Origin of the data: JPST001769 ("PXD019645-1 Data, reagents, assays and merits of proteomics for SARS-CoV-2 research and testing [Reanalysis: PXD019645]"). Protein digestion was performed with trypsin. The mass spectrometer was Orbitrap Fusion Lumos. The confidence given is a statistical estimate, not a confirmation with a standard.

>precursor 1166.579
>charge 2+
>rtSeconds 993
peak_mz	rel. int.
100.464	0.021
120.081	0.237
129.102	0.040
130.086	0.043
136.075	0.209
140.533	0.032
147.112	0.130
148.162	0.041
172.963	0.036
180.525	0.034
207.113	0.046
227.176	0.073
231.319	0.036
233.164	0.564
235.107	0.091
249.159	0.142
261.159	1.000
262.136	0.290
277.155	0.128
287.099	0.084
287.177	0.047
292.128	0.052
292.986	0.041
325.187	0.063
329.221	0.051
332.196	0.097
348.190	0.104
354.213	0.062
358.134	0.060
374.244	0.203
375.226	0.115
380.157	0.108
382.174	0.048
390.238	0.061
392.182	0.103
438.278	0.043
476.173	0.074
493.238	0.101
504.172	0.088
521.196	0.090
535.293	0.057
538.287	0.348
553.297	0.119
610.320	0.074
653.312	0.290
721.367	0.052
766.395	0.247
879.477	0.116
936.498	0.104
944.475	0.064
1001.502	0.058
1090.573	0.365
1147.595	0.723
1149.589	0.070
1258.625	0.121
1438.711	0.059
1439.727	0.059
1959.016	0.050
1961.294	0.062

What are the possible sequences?
FLIYAGNDYQGPGGLLDYIDK
Posterior probability: 99%

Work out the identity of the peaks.
ion	m/z
y1	147.112
y2	262.136
y3	375.226
y4	538.287
y5	653.312
y6	766.395
y7	879.477
y8	936.498
y10	1090.573
y11	1147.595
y13	1438.711
b2	261.159
b3	374.244
y1-H2O	129.102
y1-NH3	130.086
y12-NH3	1258.625
a2	233.164
internal YA-CO	207.113
internal LI	227.176
internal YA	235.107
internal IY-CO	249.159
internal IY	277.155
internal GND	287.099
internal YQ	292.128
internal PGGL	325.187
internal IYA	348.190
internal AGND	358.134
internal LIY	390.238
internal LDY	392.182
internal NDYQ	521.196
internal PGGLLD	553.297
immonium F	120.081
immonium Y	136.075

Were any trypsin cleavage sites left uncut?
It has none.

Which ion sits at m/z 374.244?
At m/z 374.244 the ion is b3, which denotes the first 3 residues (FLI), charge 1+.

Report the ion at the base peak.
The ion observed at m/z 261.159 is b2. It represents the first 2 residues (FL), charge 1+.

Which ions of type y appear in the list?
y1, y2, y3, y4, y5, y6, y7, y8, y10, y11 and y13.